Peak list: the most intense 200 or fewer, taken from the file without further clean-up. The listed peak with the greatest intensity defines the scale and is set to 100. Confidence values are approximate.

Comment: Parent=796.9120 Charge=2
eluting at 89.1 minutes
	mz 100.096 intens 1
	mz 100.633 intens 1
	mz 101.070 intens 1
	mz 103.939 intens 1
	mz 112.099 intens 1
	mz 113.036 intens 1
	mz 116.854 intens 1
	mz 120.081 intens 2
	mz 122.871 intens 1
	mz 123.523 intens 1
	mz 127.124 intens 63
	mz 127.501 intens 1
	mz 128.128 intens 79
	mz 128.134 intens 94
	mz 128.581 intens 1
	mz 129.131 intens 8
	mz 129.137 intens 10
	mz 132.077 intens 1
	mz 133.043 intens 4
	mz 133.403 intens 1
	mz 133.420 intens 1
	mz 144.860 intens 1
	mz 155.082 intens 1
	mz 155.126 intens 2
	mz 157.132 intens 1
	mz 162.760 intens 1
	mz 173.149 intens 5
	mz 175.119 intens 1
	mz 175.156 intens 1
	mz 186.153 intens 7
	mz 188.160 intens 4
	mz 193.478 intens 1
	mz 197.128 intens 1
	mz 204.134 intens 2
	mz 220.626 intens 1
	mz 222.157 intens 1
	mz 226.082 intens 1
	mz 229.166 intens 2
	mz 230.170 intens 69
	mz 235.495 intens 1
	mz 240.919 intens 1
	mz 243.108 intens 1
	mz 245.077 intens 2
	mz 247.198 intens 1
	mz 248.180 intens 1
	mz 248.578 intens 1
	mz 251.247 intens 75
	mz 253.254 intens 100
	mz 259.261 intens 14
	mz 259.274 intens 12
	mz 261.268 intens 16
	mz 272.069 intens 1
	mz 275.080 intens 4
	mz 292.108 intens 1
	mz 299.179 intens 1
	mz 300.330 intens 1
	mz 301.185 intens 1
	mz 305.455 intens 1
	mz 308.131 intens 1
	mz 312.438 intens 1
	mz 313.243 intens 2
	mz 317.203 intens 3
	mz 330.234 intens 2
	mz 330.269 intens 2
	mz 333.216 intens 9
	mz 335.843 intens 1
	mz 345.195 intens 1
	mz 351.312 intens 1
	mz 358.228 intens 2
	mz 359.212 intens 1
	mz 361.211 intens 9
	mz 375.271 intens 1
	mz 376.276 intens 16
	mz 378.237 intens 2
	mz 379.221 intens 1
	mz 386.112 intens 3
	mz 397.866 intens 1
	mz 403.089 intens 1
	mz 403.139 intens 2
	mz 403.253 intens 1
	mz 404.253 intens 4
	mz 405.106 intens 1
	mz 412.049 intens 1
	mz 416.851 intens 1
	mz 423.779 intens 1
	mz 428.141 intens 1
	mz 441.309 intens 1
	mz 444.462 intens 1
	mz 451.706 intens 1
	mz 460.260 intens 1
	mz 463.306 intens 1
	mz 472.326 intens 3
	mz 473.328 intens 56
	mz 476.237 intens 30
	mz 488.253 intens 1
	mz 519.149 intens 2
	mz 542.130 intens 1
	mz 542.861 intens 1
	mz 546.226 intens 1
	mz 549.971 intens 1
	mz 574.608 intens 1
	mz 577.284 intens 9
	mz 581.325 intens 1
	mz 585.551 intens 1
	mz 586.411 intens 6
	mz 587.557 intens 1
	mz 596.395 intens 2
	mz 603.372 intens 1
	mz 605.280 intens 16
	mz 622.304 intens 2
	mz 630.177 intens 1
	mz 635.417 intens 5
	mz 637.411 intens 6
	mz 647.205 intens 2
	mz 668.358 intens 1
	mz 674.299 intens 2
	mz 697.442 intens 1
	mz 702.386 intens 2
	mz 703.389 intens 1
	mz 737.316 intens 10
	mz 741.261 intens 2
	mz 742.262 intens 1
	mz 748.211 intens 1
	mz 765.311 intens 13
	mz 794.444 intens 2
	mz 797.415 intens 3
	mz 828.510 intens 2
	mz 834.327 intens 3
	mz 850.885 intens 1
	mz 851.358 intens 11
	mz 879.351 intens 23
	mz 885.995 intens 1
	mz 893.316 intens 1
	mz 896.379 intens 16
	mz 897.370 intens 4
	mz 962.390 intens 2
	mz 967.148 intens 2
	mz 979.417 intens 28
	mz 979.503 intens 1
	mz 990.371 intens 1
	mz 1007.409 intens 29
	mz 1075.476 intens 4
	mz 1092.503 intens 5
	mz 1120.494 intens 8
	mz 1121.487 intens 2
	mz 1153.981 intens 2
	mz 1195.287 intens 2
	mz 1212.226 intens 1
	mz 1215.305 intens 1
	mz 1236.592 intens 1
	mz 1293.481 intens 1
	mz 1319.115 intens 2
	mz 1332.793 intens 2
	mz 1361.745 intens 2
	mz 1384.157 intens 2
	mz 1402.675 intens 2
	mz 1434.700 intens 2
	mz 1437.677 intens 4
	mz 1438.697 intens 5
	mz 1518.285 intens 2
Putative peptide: (+229.16)-MDEC(+57.02)NQLPK(+229.16) - confident
Mods: a TMT 6/10/11-plex tag on the N-terminus, carbamidomethylation on C4 and a TMT 6/10/11-plex tag on K9; Calculated mass: 1591.8104 Da; Backbone bonds with an ion: 8 of 8; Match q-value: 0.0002; Protein match: Golgi apparatus protein 1 (MGAL_10B091160, A0A8B6HJY5); Residues: 187-195; Protein's organism: Mytilus galloprovincialis
Peaks accounted for: 376.276 -> y1; 473.328 -> y2; 586.411 -> y3; 828.510 -> y5; 361.211 -> b1; 476.237 -> b2; 605.280 -> b3; 765.311 -> b4; 879.351 -> b5; 1007.409 -> b6; 1120.494 -> b7; 697.442 -> y4-NH3; 333.216 -> a1; 577.284 -> a3; 737.316 -> a4; 851.358 -> a5; 979.417 -> a6; 1092.503 -> a7; 403.139 -> C(+57.02)NQ internal; 405.106 -> DEC(+57.02) internal; 519.149 -> DEC(+57.02)N internal; 101.070 -> immonium Q; 133.043 -> immonium C(cam); 230.170 -> whole tag; 127.124 -> reporter; 128.128 -> reporter; 128.134 -> reporter; 129.131 -> reporter; 129.137 -> reporter

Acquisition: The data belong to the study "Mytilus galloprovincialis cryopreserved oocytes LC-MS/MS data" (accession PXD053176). The sample was prepared from Mytilus galloprovincialis. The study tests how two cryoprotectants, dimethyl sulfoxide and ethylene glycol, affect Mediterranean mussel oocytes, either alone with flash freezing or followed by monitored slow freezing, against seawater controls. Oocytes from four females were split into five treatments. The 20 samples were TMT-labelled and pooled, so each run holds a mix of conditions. Conditions of this sample: material: oocytes; multiplexed conditions: seawater control, DMSO 1.5 M, ethylene glycol 1.5 M, each cryoprotectant with flash freezing or monitored slow freezing; fraction: 3. The digestion used trypsin. Run on LTQ Orbitrap Elite.